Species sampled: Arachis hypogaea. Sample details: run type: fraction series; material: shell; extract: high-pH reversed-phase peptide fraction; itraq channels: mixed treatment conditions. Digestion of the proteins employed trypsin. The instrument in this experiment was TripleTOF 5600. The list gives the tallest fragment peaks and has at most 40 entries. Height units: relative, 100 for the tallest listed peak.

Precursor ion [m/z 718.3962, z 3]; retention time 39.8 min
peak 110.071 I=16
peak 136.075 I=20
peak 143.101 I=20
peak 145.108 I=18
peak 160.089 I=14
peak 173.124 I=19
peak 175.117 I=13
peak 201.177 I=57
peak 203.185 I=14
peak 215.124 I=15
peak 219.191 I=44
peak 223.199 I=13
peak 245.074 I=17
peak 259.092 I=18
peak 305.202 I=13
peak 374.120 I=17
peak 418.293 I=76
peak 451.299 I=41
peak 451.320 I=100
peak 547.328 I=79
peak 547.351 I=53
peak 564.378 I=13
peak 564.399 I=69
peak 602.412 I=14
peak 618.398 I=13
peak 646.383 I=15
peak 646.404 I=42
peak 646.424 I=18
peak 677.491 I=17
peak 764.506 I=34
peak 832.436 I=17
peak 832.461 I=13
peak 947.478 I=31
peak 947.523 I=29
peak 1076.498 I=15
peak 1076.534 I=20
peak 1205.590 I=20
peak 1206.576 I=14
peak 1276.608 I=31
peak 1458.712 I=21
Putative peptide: [iTRAQ8plex]-LEVGEDEEALSILK[iTRAQ8plex]
Estimated probability: 99%
Could also be: none
Modified residues: an iTRAQ 8-plex tag on the N-terminus and an iTRAQ 8-plex tag on K14
Mass error: -19.5 ppm
Cleavages seen: 12 of 13
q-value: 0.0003
Protein match: Uncharacterized protein (Ahy_B03g061991, A0A444ZT03)
Precursor neutral mass: 2152.167 Da
Peak assignments: b(1) (418.293) | y(1) (451.320) | b(2) (547.328) | y(2) (564.399) | a(3) (618.398) | b(3) (646.404) | y(3) (677.491) | y(4) (764.506) | b(5) (832.461) | b(6) (947.478) | b(7) (1076.534) | b(8) (1205.590) | b(9) (1276.608) | b(11)-H2O (1458.712)